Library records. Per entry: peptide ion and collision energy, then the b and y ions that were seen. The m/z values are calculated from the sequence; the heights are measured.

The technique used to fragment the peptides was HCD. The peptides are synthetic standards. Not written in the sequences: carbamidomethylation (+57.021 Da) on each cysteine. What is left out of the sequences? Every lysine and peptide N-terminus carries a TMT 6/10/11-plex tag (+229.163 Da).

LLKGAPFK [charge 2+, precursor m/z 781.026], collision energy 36
343.254	42	b_1
376.276	41	y_1
435.812	2	b_4++
456.338	28	b_2
471.331	11	b_5++
519.857	2	b_6++
523.344	5	y_2
553.360	15	y_6++
593.392	5	b_7++
609.902	34	y_7++
620.397	100	y_3
691.434	19	y_4
748.456	57	y_5
813.596	50	b_3
870.618	32	b_4
941.655	71	b_5
1038.708	1	b_6
1105.713	30	y_6
1185.776	13	b_7
1218.797	30	y_7

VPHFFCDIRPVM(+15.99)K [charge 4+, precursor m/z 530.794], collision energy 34
282.179	100	b_3++
329.239	52	b_1
355.713	39	b_4++
360.220	3	y_4++
376.276	6	y_1
421.897	2	y_8+++
426.291	27	b_2
429.247	10	b_5++
438.270	4	y_5++
467.915	3	b_9+++
470.919	2	y_9+++
494.812	55	y_6++
509.263	4	b_6++
519.942	3	y_10+++
523.311	3	y_2
552.326	17	y_7++
563.350	71	b_3
566.776	32	b_7++
597.979	3	y_12+++
623.318	2	b_8++
632.341	53	y_8++
705.875	53	y_9++
710.419	4	b_4
719.432	5	y_4
779.410	19	y_10++

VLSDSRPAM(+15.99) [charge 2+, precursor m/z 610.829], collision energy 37
166.053	8	y_1
237.090	4	y_2
329.239	28	b_1
334.143	11	y_3
442.323	16	b_2
444.261	26	b_6++
492.787	2	b_7++
528.306	9	b_8++
529.355	9	b_3
577.276	25	y_5
644.382	100	b_4
731.414	11	b_5
779.335	3	y_7
887.515	1	b_6
892.419	5	y_8

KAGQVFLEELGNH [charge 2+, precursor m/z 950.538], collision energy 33
156.077	75	y_1
270.120	23	y_2
327.141	33	y_3
440.225	25	y_4
545.345	32	b_6++
569.268	11	y_5
587.428	26	b_1
601.887	26	b_7++
658.465	9	b_2
666.408	53	b_8++
698.310	8	y_6
715.487	5	b_3
730.929	100	b_9++
787.471	36	b_10++
811.394	6	y_7
815.982	29	b_11++
843.545	22	b_4
873.004	32	b_12++
958.463	4	y_8
1057.531	1	y_9
1089.682	23	b_6
1202.766	16	b_7
1313.648	3	y_12
1331.809	21	b_8
1460.851	23	b_9
1573.935	8	b_10
1630.957	4	b_11
1745.000	8	b_12

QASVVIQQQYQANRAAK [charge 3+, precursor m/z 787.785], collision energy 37
358.229	78	b_1
376.276	37	y_1
394.751	6	y_5++
429.266	35	b_2
430.269	16	y_6++
447.313	22	y_2
516.298	46	b_3
518.350	30	y_3
575.830	8	y_8++
615.366	70	b_4
639.859	11	y_9++
703.889	14	y_10++
714.435	100	b_5
767.918	29	y_11++
824.460	33	y_12++
827.519	57	b_6
859.531	6	y_6
873.994	44	y_13++
922.502	10	b_14++
923.528	22	y_14++
955.577	22	b_7
958.021	8	b_15++
967.044	40	y_15++
987.590	11	y_7
993.540	10	b_16++
1002.563	75	y_16++
1083.636	10	b_8
1150.653	11	y_8
1211.695	10	b_9
1278.712	8	y_9
1406.770	8	y_10
1534.829	10	y_11

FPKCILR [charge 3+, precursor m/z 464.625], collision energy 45
175.119	100	y_1
288.203	10	y_2
377.239	63	b_1
401.287	8	y_3
416.278	69	b_3++
459.791	3	y_5++
496.294	26	b_4++
508.318	21	y_6++
552.836	2	b_5++
561.318	12	y_4
918.576	3	y_5
1015.628	8	y_6

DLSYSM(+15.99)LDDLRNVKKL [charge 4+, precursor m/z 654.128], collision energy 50
345.197	100	b_1
405.948	5	y_6+++
423.812	5	y_3++
443.643	20	y_7+++
458.281	43	b_2
473.347	5	y_4++
481.985	3	y_8+++
489.360	16	y_2
530.368	16	y_5++
545.313	68	b_3
608.419	3	y_6++
664.961	7	y_7++
708.377	17	b_4
722.474	2	y_8++
795.409	15	b_5
846.618	2	y_3

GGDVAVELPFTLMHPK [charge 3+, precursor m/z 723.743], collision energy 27
237.168	1	y_2++
305.697	14	y_3++
371.218	4	y_4++
376.276	11	y_1
427.760	2	y_5++
459.240	9	b_3
473.328	100	y_2
478.283	5	y_6++
558.308	5	b_4
600.344	17	y_8++
610.387	23	y_3
629.346	20	b_5
656.886	4	y_9++
728.414	16	b_6
741.428	14	y_4
848.950	6	b_14++
854.512	7	y_5
855.994	1	y_13++
857.457	48	b_7
955.560	6	y_6
970.541	61	b_8
1102.628	4	y_7
1199.681	16	y_8
1214.662	3	b_10
1312.765	1	y_9
1315.710	3	b_11
1428.794	3	b_12
1559.834	6	b_13

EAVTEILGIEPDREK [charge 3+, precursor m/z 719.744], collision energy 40
331.213	63	y_3++
359.213	41	b_1
376.276	24	y_1
388.727	2	y_4++
430.250	44	b_2
437.253	51	y_5++
501.775	3	y_6++
505.318	16	y_2
529.318	39	b_3
558.317	2	y_7++
586.827	9	y_8++
630.366	22	b_4
643.369	9	y_9++
661.419	18	y_3
699.911	12	y_10++
759.409	100	b_5
764.433	4	y_11++
776.446	2	y_4
814.956	13	y_12++
826.956	3	b_13++
864.491	6	y_13++
872.493	44	b_6
873.499	39	y_5
891.478	3	b_14++
900.009	10	y_14++
985.577	17	b_7
1002.542	22	y_6
1042.598	29	b_8
1115.626	5	y_7
1172.647	28	y_8
1284.725	7	b_10
1285.731	23	y_9
1381.778	2	b_11
1398.815	7	y_10
1496.805	2	b_12
1527.858	5	y_11
1628.906	7	y_12

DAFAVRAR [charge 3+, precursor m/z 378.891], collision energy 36
175.119	96	y_1
201.632	3	y_3++
246.156	26	y_2
251.166	5	y_4++
286.685	8	y_5++
345.197	58	b_1
395.738	72	y_7++
402.257	3	y_3
416.234	100	b_2
445.258	8	b_6++
501.326	5	y_4
563.303	62	b_3
572.363	14	y_5
634.340	33	b_4
719.431	3	y_6
733.408	4	b_5
790.468	2	y_7

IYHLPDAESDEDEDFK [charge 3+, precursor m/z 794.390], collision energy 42
322.192	34	b_3++
343.254	52	b_1
376.276	38	y_1
378.734	9	b_4++
427.260	1	b_5++
484.774	13	b_6++
506.318	99	b_2
520.292	3	b_7++
523.344	54	y_2
584.814	2	b_8++
638.371	17	y_3
643.377	100	b_3
685.843	1	b_10++
756.461	24	b_4
767.414	12	y_4
882.441	8	y_5
968.540	2	b_6
1011.483	5	y_6
1126.510	3	y_7
1213.542	4	y_8

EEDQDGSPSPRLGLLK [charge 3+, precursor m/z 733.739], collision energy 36
359.213	12	b_1
376.276	19	y_1
488.255	10	b_2
489.360	12	y_2
513.355	7	y_7++
602.444	5	y_3
603.282	40	b_3
605.398	10	y_9++
648.914	2	y_10++
659.465	21	y_4
677.424	100	y_11++
714.334	7	b_11++
731.341	7	b_4
772.549	14	y_5
798.967	29	y_13++
846.368	60	b_5
855.928	2	b_14++
856.481	7	y_14++
903.389	10	b_6
912.470	5	b_15++
921.002	12	y_15++
990.421	21	b_7
1174.506	10	b_9

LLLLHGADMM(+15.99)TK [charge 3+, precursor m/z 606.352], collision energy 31
343.254	6	b_1
376.276	28	y_1
378.203	3	y_4++
410.286	42	b_5++
435.717	3	y_5++
438.797	67	b_6++
456.338	12	b_2
474.316	35	b_7++
477.323	54	y_2
499.746	5	y_7++
531.829	93	b_8++
568.276	22	y_8++
569.422	42	b_3
597.349	2	b_9++
670.867	10	b_10++
681.360	1	y_10++
682.506	100	b_4
721.391	3	b_11++
737.902	2	y_11++
755.399	19	y_4
819.565	15	b_5
870.426	16	y_5
876.587	2	b_6
941.463	9	y_6
947.624	2	b_7
998.485	23	y_7
1062.651	2	b_8
1135.544	2	y_8